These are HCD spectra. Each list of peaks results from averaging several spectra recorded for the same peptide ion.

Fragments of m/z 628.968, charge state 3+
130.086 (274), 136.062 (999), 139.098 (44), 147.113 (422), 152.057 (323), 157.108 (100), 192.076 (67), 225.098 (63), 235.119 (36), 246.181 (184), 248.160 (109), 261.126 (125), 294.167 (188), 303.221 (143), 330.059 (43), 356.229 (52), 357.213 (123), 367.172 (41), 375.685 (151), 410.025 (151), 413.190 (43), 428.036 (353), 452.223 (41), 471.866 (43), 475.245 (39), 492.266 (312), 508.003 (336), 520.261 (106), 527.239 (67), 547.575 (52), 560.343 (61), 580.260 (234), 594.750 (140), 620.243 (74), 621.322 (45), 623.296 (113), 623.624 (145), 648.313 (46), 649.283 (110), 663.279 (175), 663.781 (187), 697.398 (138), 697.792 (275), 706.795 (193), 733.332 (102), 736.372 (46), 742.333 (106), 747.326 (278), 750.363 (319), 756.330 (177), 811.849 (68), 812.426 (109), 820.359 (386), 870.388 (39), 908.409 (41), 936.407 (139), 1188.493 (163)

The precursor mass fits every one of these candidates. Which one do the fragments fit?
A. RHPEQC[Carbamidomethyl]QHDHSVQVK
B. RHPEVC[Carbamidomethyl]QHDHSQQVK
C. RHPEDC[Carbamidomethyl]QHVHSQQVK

A, sequence RHPEQC[Carbamidomethyl]QHDHSVQVK.

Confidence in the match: 0.99
Identified fragments:
147.113 y1
246.181 y2
560.343 y5
697.398 y6
812.426 y7
475.245 y8++
294.167 b2
520.261 b4
648.313 b5
936.407 b7
1188.493 b9
594.750 b9++
663.279 b10++
706.795 b11++
756.330 b12++
820.359 b13++
130.086 y1-NH3
356.229 y3-H2O
357.213 y3-NH3
697.792 b11-H2O++
747.326 b12-H2O++
811.849 b13-NH3++
492.266 a4
908.409 a7
623.296 precursor-NH3+++
225.098 int(HS)
235.119 int(HP)
452.223 int(HSVQ)
623.624 precursor-NH3+++ isotope
663.781 b10++ isotope